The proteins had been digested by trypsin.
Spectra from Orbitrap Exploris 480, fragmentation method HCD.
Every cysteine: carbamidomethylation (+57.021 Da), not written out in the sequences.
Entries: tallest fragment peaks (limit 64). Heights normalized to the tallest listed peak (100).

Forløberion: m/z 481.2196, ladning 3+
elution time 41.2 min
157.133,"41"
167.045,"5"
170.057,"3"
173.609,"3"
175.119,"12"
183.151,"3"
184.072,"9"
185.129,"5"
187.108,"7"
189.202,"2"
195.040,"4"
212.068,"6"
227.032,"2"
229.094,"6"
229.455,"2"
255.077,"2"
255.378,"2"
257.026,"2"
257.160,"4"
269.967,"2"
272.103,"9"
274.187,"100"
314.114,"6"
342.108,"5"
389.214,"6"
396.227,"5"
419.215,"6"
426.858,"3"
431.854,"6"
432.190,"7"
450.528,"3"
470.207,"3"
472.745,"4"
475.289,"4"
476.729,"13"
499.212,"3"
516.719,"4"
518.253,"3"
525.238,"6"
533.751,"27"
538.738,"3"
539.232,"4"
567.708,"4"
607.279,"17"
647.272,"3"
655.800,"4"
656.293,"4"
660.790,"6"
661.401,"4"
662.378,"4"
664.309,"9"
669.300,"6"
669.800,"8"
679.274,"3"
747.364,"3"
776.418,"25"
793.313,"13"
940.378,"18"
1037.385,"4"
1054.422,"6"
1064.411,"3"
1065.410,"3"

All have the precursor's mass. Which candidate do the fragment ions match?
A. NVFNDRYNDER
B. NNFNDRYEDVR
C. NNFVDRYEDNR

B, NNFNDRYEDVR.

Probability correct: 99%
Matched peaks: 175.119 is y1, 212.068 is b2-NH3, 229.094 is b2, 257.160 is y2-NH3, 274.187 is y2, 389.214 is y3, 419.215 is y6(2+), 476.729 is y7(2+), 518.253 is y4, 525.238 is y8-NH3(2+), 533.751 is y8(2+), 607.279 is y9(2+), 655.800 is y10-NH3(2+), 664.309 is y10(2+)